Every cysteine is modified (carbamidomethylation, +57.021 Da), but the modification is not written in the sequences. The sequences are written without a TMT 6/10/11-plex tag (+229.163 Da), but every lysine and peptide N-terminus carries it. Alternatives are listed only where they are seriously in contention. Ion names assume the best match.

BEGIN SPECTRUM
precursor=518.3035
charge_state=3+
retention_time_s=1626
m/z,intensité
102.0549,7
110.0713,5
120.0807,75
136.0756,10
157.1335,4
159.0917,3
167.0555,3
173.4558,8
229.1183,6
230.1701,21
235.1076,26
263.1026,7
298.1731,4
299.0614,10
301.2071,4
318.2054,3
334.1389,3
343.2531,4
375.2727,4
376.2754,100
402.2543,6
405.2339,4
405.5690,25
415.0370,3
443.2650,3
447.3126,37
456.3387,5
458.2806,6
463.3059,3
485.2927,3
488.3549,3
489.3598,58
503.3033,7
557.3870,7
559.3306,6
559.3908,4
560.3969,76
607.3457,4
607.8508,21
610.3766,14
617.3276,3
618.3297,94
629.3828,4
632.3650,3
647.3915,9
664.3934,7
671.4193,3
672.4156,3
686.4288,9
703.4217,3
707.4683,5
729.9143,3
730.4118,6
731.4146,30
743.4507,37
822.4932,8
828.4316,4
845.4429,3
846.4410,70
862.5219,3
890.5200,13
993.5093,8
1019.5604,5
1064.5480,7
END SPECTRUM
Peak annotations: y(1) 376.2754, b(4) 618.3297, y(3) 560.3969, imm F 120.0807, b(6) 846.4410, y(2) 489.3598, b(5) 731.4146, int. N[Deamidated]F-CO 235.1076, cleaved tag 230.1701, y(5) 822.4932, b(7) 993.5093, b(3) 503.3033, int. N[Deamidated]F 263.1026, b(8) 1064.5480, b(2) 402.2543, int. DL 229.1183, y(4) 707.4683, b(6)-H2O 828.4316, b(1) 301.2071, int. N[Deamidated]FA 334.1389, a(5) 703.4217, b(3)-H2O 485.2927
First choice: ATTDLN[Deamidated]FALK, probability 99%
Modifications: deamidation on N6
Calculated mass: 1551.8914 Da
From protein: Equatorin (EQTN, Q9NQ60)
Protein positions: 86-95
Precursor neutral mass: 1551.889 Da

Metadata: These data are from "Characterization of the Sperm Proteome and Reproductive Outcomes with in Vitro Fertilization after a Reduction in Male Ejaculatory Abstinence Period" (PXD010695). Sample from Homo sapiens. Proteolytic enzyme: trypsin. Peptides were fragmented with HCD and the spectra were recorded on Orbitrap Fusion.